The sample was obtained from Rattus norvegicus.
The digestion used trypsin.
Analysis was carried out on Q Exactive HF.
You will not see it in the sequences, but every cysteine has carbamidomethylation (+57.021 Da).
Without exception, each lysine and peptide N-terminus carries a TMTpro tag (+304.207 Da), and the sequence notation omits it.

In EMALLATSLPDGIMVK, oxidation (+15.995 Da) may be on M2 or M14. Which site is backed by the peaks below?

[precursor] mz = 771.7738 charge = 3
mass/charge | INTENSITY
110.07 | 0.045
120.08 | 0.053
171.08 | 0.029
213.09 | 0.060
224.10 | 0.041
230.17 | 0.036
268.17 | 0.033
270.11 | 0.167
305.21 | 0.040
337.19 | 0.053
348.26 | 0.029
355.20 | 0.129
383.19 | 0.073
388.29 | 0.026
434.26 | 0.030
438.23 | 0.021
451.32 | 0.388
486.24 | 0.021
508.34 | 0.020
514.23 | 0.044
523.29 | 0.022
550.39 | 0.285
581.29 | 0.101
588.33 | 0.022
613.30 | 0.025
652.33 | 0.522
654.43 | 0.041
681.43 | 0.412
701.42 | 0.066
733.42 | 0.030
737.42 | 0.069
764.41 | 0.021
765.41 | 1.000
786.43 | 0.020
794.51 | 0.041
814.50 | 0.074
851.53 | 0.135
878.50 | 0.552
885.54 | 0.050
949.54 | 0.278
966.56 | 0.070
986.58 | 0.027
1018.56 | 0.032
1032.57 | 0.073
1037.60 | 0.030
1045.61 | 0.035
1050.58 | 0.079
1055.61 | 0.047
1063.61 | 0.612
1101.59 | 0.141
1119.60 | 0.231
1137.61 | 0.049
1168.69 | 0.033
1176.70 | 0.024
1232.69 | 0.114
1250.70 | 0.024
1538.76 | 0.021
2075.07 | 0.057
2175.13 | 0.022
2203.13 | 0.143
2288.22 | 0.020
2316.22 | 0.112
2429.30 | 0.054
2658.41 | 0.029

Compatible with b4+ at 765.41, b5+ at 878.50 and y7+ at 1063.61: M2. Not compatible: M14. With the modification at M2, the peptide reads EM(+15.99)ALLATSLPDGIMVK.

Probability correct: 99%
Annotated peaks:
451.32,y1+
550.39,y2+
681.43,y3+
794.51,y4+
851.53,y5+
966.56,y6+
1063.61,y7+
1176.70,y8+
434.26,b1+
581.29,b2+
652.33,b3+
765.41,b4+
878.50,b5+
949.54,b6+
1050.58,b7+
1137.61,b8+
1250.70,b9+
1045.61,y7-H2O+
588.33,b3-CH4SO+
701.42,b4-CH4SO+
814.50,b5-CH4SO+
885.54,b6-CH4SO+
986.58,b7-CH4SO+
1032.57,b7-H2O+
1119.60,b8-H2O+
1232.69,b9-H2O+
737.42,a4+
213.09,internal PD
270.11,internal PDG
383.19,internal LPDG
514.23,internal PDGIM
613.30,internal PDGIMV
305.21,tag ion